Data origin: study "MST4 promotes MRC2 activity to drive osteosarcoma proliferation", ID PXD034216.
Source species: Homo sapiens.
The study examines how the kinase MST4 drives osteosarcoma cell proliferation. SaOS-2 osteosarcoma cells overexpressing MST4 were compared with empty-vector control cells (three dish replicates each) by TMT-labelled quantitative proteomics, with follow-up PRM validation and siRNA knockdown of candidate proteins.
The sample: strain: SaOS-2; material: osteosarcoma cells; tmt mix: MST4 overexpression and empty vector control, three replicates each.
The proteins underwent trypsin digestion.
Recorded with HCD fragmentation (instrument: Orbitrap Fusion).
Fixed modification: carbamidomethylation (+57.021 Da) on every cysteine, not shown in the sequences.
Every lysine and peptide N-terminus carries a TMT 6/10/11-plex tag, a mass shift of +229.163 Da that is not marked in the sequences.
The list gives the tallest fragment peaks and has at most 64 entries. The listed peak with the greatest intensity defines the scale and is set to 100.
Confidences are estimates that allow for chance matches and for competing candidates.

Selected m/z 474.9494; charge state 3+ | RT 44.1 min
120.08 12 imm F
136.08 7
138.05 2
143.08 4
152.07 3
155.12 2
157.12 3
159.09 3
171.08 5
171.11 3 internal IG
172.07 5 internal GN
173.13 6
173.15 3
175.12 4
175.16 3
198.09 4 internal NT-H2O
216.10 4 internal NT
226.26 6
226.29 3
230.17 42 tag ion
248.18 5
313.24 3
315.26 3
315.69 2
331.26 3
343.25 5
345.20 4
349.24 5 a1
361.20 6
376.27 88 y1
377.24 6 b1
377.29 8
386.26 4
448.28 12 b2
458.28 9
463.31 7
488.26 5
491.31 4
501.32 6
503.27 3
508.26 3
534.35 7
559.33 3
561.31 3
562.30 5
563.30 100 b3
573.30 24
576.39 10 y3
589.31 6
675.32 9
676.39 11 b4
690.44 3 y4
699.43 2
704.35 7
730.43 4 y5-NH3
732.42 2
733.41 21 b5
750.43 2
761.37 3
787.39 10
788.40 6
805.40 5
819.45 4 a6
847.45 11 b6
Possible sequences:
1) FADIGNTVK [99%]
Formula: C59[13C]8H109N13[15N]2O18; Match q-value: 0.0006; Source protein: Uridine 5'-monophosphate synthase (UMPS, P11172); Location: 315-323; Order taken from the database: T7-V8